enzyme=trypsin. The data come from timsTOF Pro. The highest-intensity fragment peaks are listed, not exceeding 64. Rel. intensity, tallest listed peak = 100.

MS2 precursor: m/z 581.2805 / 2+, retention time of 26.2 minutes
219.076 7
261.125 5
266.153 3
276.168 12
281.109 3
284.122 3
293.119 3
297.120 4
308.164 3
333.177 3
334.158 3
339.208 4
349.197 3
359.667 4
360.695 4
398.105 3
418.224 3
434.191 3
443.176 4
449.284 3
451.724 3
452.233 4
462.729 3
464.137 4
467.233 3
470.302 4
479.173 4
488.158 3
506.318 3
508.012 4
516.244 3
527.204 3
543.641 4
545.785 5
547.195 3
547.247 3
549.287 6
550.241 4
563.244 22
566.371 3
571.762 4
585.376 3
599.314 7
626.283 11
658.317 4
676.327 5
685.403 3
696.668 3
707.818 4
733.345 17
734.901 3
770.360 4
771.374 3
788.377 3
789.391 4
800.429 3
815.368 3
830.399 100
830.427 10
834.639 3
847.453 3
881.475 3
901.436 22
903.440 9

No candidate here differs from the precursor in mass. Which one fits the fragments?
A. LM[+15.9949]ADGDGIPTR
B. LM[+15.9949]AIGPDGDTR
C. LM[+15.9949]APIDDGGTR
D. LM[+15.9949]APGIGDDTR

D, i.e. LM[+15.9949]APGIGDDTR. Matched fragment ions of the b and y series: 4 for A, 7 for B, 5 for C and 9 for D.

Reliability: almost certain
Interpreted peaks: y_8 at 830.399 | y_5 at 563.244 | y_9 at 901.436 | y_7 at 733.345 | y_2 at 276.168 | b_6 at 599.314 | b_2 at 261.125 | y_6 at 676.327 | y_6-H2O at 658.317 | b_8 at 771.374